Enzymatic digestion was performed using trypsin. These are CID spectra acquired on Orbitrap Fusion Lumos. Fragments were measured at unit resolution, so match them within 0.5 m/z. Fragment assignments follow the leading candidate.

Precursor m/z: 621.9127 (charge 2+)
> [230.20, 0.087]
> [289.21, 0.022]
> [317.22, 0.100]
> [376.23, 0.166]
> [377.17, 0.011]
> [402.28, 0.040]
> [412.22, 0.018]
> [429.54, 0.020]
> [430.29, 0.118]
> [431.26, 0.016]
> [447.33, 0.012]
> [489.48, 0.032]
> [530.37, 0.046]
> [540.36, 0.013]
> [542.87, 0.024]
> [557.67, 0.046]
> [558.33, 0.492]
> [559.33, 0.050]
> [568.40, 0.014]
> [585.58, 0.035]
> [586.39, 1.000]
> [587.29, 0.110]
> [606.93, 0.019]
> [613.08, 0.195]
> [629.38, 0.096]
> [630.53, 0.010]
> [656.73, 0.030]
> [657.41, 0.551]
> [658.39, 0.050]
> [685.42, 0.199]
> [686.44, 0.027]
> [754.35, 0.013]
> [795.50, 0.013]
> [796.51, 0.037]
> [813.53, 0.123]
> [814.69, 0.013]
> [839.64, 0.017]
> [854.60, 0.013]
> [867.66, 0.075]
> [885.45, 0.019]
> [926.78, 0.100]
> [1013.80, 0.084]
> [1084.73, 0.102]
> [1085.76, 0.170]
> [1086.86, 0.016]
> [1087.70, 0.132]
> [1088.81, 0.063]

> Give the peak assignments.
376.23 is y(1); 489.48 is y(2); 586.39 is y(3); 685.42 is y(4); 813.53 is y(5); 926.78 is y(6); 317.22 is b(1); 430.29 is b(2); 558.33 is b(3); 657.41 is b(4); 867.66 is b(6); 568.40 is y(3)-H2O; 796.51 is y(5)-NH3; 540.36 is b(3)-H2O; 289.21 is a(1); 402.28 is a(2); 530.37 is a(3); 629.38 is a(4); 613.08 is precursor-H2O++; 377.17 is y(1) isotope; 431.26 is b(2) isotope; 559.33 is b(3) isotope; 587.29 is y(3) isotope; 658.39 is b(4) isotope; 686.44 is y(4) isotope; 814.69 is y(5) isotope

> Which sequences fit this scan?
(tmt)-SLQVPLK(tmt) (99%)